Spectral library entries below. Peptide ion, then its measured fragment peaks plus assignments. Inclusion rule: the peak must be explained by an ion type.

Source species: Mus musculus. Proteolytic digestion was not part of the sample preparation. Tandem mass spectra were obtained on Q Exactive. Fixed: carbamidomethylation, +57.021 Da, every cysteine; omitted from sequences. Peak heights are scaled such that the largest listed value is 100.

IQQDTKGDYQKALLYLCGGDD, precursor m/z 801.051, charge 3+
- 101.069 / 35 Q immonium
- 134.045 / 28 y1
- 136.076 / 100 Y immonium
- 225.124 / 27 b2-NH3
- 242.149 / 68 b2
- 249.071 / 47 y2
- 363.114 / 19 y4
- 523.143 / 56 y5
- 636.222 / 24 y6
- 793.401 / 16 b14-NH3++
- 883.445 / 22 b15++
- 886.440 / 23 b8
- 1049.492 / 16 b9
- 1376.673 / 20 b12
- 1489.768 / 16 b13
- 1878.959 / 26 b16
Estimated probability: 99%

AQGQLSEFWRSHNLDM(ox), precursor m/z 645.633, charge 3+
- 101.070 / 9 Q immonium
- 102.055 / 13 E immonium
- 104.053 / 5 M immonium
- 110.072 / 22 H immonium
- 120.081 / 54 F immonium
- 159.091 / 9 W immonium
- 166.051 / 16 y1
- 183.076 / 28 b2-NH3
- 200.102 / 31 b2
- 217.081 / 7 y2-CH4SO
- 257.123 / 10 b3
- 281.080 / 11 y2
- 1074.477 / 5 y8
- 1157.538 / 19 y9-CH4SO
- 1437.613 / 23 y11
- 1550.706 / 24 y12
- 1671.778 / 20 y14-CH4SO
- 1718.754 / 19 y14-NH3
- 1735.779 / 100 y14
- 1846.818 / 10 y15-NH3
Estimated probability: 99%

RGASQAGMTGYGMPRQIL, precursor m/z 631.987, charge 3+
- 101.069 / 9 Q immonium
- 104.053 / 35 M immonium
- 132.102 / 11 y1
- 136.076 / 98 Y immonium
- 257.124 / 7 int QAG
- 500.255 / 15 b5
- 571.293 / 23 b6
- 626.398 / 100 y5
- 628.311 / 71 b7
- 731.354 / 11 a8
- 757.437 / 16 y6
- 759.353 / 40 b8
- 814.459 / 83 y7
- 832.412 / 7 a9
- 842.389 / 15 b9-H2O
- 860.399 / 29 b9
- 899.419 / 27 b10-H2O
- 917.424 / 49 b10
- 977.521 / 26 y8
- 1034.540 / 42 y9
- 1119.493 / 7 b12-H2O
- 1135.593 / 10 y10
- 1137.504 / 26 b12
- 1521.697 / 12 b15
- 1649.757 / 33 b16
- 1734.846 / 18 a17
- 1762.834 / 20 b17
Estimated probability: 99%